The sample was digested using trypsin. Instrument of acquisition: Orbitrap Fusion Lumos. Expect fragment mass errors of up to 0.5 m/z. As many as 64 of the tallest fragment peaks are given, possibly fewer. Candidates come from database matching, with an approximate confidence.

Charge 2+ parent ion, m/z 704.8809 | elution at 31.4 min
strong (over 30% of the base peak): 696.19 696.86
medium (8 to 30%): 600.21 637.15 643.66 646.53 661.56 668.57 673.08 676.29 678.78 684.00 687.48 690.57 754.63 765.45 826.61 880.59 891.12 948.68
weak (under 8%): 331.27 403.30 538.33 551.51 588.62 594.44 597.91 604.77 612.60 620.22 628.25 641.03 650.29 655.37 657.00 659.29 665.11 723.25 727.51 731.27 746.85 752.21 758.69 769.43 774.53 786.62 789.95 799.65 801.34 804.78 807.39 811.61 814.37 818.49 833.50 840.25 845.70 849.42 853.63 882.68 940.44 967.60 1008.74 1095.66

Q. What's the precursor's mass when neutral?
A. Neutral mass = 2 × (m/z − 1.00728) = 1407.747 Da.

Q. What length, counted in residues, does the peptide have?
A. 12 residues in total.

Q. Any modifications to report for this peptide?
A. No, there is none to report.

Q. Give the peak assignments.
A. 538.33 (y4) | 637.15 (y5) | 696.19 (p-H2O²⁺) | 696.86 (p-NH3²⁺) | 765.45 (y6) | 880.59 (y7) | 967.60 (b9-NH3) | 1008.74 (y8) | 1095.66 (y9)

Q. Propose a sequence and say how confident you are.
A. QGQSKDKVIYSR (99%)

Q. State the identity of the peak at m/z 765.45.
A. You are looking at y6 at m/z 765.45, which corresponds to the last 6 residues (KVIYSR), charge 1+.

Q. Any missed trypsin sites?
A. 2, namely after K5 and K7.